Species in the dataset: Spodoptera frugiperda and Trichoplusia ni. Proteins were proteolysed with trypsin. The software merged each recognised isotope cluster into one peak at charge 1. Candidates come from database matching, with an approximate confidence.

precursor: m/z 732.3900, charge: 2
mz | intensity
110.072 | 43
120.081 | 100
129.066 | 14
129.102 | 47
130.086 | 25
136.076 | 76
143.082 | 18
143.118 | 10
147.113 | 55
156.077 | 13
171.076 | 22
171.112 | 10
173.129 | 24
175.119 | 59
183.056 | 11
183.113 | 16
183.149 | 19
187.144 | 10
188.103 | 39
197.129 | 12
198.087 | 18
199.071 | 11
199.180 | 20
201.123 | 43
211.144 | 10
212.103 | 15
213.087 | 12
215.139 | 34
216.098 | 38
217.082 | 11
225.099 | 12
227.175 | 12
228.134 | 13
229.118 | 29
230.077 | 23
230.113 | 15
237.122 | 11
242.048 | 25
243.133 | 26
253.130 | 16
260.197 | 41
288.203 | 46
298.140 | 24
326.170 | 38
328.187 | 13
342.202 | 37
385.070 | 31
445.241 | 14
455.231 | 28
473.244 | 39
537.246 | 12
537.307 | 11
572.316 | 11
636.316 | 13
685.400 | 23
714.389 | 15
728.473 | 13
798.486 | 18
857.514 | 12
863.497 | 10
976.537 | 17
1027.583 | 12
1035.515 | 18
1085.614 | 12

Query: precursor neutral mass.
(m/z − 1.00728) × 2 = 1462.765 Da.

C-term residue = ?
K, that is, lysine.

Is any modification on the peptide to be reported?
No, there is none to report.

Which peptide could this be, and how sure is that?
1. NTYDLEANLAVLK (confident, 99%)

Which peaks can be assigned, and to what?
m/z 136.08: Y immonium
m/z 147.11: y1
m/z 129.10: y1-H2O
m/z 260.20: y2
m/z 188.10: a2
m/z 216.10: b2
m/z 130.09: y1-NH3
m/z 198.09: b2-H2O
m/z 728.47: y7
m/z 857.51: y8
m/z 1085.61: y10
m/z 199.07: b2-NH3

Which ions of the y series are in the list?
y1, y2, y7, y8 and y10.

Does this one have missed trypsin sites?
Zero.